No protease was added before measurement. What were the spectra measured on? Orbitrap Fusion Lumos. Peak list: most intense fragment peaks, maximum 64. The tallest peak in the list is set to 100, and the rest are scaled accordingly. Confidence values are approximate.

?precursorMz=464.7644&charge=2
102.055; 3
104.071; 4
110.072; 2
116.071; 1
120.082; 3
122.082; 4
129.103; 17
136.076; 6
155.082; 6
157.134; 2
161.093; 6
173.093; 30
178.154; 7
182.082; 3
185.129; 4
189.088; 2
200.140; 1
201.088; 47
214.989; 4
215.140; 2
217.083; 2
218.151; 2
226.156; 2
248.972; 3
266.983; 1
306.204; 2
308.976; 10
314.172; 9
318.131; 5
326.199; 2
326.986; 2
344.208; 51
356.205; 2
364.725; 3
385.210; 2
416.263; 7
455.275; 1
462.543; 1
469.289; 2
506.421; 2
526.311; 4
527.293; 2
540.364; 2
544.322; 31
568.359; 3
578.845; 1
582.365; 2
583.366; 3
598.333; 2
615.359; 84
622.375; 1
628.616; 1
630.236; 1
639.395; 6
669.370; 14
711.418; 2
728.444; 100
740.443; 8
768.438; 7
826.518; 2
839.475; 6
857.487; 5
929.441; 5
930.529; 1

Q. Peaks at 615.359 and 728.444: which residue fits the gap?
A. Here the gap is 113.085, a match for leucine or isoleucine (L/I) with its residue mass of 113.084.

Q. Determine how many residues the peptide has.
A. 9 residues in total.

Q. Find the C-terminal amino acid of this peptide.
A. Alanine (A).

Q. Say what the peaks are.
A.
- 161.093: y2
- 416.263: y4
- 544.322: y5
- 615.359: y6
- 728.444: y7
- 364.725: y7^2+
- 857.487: y8
- 201.088: b2
- 314.172: b3
- 385.210: b4
- 669.370: b6
- 768.438: b7
- 839.475: b8
- 527.293: y5-17
- 598.333: y6-17
- 711.418: y7-17
- 173.093: a2
- 740.443: a7
- 157.134: int(LA-28)
- 185.129: int(LA)
- 356.205: int(AQR)
- 455.275: int(AQRV)
- 469.289: int(LAQR)
- 102.055: immonium E

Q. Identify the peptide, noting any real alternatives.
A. AELAQRVAA (prob. 99%)

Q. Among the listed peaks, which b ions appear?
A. b2, b3, b4, b6, b7 and b8.